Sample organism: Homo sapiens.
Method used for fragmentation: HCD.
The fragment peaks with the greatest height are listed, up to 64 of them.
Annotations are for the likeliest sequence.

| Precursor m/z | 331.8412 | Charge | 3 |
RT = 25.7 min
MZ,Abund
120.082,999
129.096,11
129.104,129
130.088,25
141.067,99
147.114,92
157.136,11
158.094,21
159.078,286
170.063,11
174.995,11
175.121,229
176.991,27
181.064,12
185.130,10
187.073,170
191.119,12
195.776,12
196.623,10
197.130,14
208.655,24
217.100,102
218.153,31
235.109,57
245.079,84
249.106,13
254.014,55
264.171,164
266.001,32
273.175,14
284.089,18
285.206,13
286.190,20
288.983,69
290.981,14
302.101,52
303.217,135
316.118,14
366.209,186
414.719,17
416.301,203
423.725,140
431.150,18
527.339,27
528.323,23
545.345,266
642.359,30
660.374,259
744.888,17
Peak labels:
120.082 F immonium
158.094 y1-NH3
159.078 int DA-CO
175.121 y1
187.073 int DA
208.655 y3++
235.109 a2
245.079 int DE
264.171 y4-H2O++
273.175 y4++
285.206 y2-H2O
286.190 y2-NH3
302.101 int DAD
303.217 y2
316.118 int ADE
366.209 y6++
414.719 y7-H2O++
416.301 y3
423.725 y7++
527.339 y4-H2O
528.323 y4-NH3
545.345 y4
642.359 y5-H2O
660.374 y5
Candidate: FDADEIKR
Probability correct: 0.99
Mass error: +9.1 ppm | Intensity explained: 80% | Backbone bonds with an ion: 7 of 7 | Taxon: Homo sapiens | Neutral mass: 992.502 Da | Residues the ladder does not order: none